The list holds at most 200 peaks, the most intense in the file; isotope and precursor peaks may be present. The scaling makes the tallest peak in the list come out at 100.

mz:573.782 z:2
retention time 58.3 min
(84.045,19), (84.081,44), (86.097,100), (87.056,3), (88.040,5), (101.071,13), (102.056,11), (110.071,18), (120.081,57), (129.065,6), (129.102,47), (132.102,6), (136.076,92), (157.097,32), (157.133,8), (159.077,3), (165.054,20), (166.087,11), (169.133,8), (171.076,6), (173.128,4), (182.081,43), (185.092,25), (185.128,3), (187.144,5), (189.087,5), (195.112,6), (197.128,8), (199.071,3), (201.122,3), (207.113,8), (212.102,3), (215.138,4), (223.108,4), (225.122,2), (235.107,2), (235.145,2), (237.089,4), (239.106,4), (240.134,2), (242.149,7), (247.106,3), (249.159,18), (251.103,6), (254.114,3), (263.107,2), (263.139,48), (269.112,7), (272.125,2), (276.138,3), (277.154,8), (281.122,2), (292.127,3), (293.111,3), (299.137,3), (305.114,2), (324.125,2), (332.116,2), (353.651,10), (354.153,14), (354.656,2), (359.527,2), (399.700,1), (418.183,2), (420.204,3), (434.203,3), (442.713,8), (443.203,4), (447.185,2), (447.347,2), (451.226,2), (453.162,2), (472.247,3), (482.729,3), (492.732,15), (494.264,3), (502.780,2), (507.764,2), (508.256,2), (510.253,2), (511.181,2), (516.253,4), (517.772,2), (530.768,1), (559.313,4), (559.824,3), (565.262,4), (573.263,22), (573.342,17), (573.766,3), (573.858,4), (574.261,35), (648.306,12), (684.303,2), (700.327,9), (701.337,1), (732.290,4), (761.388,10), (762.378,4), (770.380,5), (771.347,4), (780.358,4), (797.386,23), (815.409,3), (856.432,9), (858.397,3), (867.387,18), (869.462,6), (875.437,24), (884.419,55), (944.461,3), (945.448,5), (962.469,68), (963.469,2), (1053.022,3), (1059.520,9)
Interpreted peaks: {"86.097": "Imm-L/I", "87.056": "Imm-N", "88.040": "Imm-D", "120.081": "Imm-F", "157.097": "a2", "166.087": "y1", "185.092": "b2", "212.102": "internal NP", "254.114": "b3-H2O", "263.139": "y2", "272.125": "b3", "281.122": "internal PSN-H2O", "299.137": "internal PSN", "434.203": "b8-NH3²⁺", "442.713": "b8²⁺", "482.729": "b9-NH3²⁺", "565.262": "precursor-NH3²⁺", "648.306": "y5", "761.388": "y6", "770.380": "b7", "856.432": "a8", "858.397": "y7-NH3", "867.387": "b8-NH3", "875.437": "y7", "884.419": "b8", "944.461": "y8-H2O", "945.448": "y8-NH3", "962.469": "y8", "963.469": "y8+i", "1059.520": "y9"}
Proposed peptide: SPSNLRDNPF
P(correct): 99%
Modified residues: none
Molecular formula: C49H75N15O17
Calculated mass: 1145.5465 Da
Cleavages seen: 8 of 9
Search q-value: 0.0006
From protein: Pleckstrin homology domain-containing family A member 5 (PLEKHA5, Q9HAU0)
Protein's organism: Homo sapiens
Measured neutral mass: 1145.549 Da
Order not fixed by the main ion series: R6-D7

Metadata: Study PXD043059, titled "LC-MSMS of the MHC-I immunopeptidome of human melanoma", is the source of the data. This sample is of Homo sapiens origin. Sample details: extract: MHC class I immunoprecipitated peptides. The samples were not digested with a protease. Acquisition was done on orbitrap.